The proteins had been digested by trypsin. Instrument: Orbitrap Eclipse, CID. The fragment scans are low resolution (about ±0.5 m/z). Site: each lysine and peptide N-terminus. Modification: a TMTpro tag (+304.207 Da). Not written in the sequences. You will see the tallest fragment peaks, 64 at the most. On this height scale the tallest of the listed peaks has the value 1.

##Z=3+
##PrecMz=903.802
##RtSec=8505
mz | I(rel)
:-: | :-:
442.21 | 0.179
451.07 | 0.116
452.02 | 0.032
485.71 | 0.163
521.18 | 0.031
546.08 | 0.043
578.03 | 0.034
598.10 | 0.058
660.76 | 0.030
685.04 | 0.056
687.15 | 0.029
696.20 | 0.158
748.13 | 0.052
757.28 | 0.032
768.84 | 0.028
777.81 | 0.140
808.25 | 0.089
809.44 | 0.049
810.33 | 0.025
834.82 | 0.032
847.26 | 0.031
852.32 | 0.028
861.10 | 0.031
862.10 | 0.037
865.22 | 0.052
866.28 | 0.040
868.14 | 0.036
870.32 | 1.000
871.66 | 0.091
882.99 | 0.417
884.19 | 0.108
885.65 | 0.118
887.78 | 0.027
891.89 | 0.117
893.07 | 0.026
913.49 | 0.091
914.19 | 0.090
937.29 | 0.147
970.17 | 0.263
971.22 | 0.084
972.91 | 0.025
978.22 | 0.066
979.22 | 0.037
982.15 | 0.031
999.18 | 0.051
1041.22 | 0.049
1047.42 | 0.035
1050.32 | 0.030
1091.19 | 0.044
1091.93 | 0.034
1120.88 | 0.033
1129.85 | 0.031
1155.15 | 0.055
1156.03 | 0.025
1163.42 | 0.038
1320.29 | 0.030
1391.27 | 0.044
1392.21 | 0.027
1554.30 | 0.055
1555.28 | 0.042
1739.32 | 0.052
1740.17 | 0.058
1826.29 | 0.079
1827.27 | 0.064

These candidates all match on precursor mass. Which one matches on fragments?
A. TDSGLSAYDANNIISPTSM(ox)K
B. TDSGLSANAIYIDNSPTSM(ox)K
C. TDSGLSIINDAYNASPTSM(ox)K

C. Looking at matched b and y ions, we get 12 for A, 12 for B and 20 for C.

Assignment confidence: confident
Ions assigned:
mz,ion
870.32,b14²⁺
970.17,y6
442.21,y5²⁺
485.71,y6²⁺
696.20,b11²⁺
777.81,b12²⁺
451.07,y1
913.49,b15²⁺ or y14-H2O²⁺
971.22,y6 isotope
978.22,b7
598.10,y2
685.04,y3
1155.15,y8
1041.22,y7
1391.27,b11
1091.19,b8
979.22,b7 isotope
1047.42,b18-H2O²⁺
578.03,y8²⁺
1120.88,b19-H2O²⁺
452.02,y1 isotope
834.82,b13²⁺
861.10,b14-H2O²⁺
1129.85,b19²⁺
847.26,b6-H2O
660.76,b10²⁺
1320.29,b10
1392.21,b11 isotope
1156.03,y8 isotope